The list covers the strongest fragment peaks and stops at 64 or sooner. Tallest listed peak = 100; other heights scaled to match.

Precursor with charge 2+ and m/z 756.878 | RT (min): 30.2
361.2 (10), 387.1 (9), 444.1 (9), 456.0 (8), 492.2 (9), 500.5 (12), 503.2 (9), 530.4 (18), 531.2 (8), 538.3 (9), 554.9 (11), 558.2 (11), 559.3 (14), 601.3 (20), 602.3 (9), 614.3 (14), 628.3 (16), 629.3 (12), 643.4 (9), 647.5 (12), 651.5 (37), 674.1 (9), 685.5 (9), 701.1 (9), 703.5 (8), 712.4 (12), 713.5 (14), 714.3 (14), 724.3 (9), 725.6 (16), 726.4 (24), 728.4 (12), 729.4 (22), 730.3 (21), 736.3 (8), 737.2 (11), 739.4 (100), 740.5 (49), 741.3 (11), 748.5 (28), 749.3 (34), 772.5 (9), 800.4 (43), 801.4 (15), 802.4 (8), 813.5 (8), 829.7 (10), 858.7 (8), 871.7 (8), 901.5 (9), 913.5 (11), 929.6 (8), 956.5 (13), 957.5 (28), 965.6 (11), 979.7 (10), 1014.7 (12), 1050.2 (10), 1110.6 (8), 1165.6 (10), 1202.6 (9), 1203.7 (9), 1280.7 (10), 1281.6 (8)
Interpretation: IVVNMGVGDAAHDSK (90%)
Modifications: none
Elemental formula: C63H105N19O22S
Theoretical neutral mass: 1511.7402 Da
Share of listed intensity explained: 16%
Cleavages seen: 4 of 14
Protein match: Large ribosomal subunit protein uL5 (rplE, U1ETN9)
Protein positions: 46-60
Taxon: Cutibacterium granulosum
Measured neutral mass: 1511.741 Da
Residues the ladder does not order: I1-V3, N4-G6, G8-D9, A10-K15
Assigned peaks: {"601.3": "y_12++", "614.3": "b_6", "628.3": "y_6", "713.5": "b_7", "726.4": "y_7-NH3", "800.4": "y_8", "801.4": "y_8 isotope", "956.5": "y_10 or b_10"}

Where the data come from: This one is from Cutibacterium granulosum DSM 20700. The digest was prepared with trypsin. For these measurements the instrument was Orbitrap Fusion Lumos and fragmentation was done by CID. Fragment tolerance: 0.5 m/z.